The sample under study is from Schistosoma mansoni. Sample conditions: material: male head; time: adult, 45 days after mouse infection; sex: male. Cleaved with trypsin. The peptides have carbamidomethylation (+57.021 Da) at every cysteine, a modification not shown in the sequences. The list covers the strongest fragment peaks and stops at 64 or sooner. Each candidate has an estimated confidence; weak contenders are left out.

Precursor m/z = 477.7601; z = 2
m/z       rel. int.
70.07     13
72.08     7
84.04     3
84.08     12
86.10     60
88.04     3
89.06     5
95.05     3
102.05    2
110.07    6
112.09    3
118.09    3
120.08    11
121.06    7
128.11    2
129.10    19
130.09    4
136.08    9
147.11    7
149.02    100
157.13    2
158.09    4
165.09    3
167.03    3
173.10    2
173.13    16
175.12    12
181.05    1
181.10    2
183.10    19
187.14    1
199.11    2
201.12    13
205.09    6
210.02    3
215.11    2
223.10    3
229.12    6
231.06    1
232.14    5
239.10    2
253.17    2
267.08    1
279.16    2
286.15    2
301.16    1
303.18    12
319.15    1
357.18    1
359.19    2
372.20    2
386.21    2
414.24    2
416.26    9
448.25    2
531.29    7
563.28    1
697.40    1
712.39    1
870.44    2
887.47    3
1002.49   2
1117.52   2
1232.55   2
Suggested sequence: SRGADAHLK
Match confidence: 90%
Mods: none
Monoisotopic mass: 953.5043 Da
Bonds covered: 3 of 8
Protein: Kinesin-like protein (G4VD81)
Protein positions: 784-792
Taxon: Schistosoma mansoni
Fragment ions: 147.11 (y1), 301.16 (b3), 372.20 (b4), 129.10 (y1-H2O), 130.09 (y1-NH3), 84.08 (imm. K-NH3), 86.10 (imm. L/I), 88.04 (imm. D), 110.07 (imm. H), 112.09 (imm. R-NH3)